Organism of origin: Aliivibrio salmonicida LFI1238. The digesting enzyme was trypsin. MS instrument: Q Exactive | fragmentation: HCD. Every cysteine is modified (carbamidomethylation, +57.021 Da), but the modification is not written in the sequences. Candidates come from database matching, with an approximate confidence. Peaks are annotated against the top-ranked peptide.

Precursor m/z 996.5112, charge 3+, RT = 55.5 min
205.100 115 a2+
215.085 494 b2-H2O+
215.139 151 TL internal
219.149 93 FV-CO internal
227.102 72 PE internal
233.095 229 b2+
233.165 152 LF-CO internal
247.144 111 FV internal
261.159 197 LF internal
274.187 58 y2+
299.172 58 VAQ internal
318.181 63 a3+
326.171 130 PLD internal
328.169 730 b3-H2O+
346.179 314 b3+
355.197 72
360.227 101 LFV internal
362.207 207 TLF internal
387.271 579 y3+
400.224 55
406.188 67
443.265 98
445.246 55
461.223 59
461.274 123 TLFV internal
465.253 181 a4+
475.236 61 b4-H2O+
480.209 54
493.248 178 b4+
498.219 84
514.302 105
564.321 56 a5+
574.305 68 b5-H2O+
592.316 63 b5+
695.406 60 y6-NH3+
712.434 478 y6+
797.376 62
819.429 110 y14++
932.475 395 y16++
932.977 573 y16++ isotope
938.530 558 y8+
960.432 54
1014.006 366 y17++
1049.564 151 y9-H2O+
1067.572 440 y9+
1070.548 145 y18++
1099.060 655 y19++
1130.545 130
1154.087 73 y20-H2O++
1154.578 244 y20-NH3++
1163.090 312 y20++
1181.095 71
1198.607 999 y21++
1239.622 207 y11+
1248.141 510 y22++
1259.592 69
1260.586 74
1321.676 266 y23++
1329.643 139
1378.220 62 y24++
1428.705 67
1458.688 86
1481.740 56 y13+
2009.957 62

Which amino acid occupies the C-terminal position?
R, arginine.

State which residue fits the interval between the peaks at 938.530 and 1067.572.
Measured gap 129.042 versus residue mass 129.043: a match to glutamate (E).

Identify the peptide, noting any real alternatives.
- MTLFVAQGLYPERLEGDEPEPLDIVR: near certain, 99%

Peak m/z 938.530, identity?
That's y8+ at m/z 938.530, in other words the last 8 residues (PEPLDIVR), charge 1+.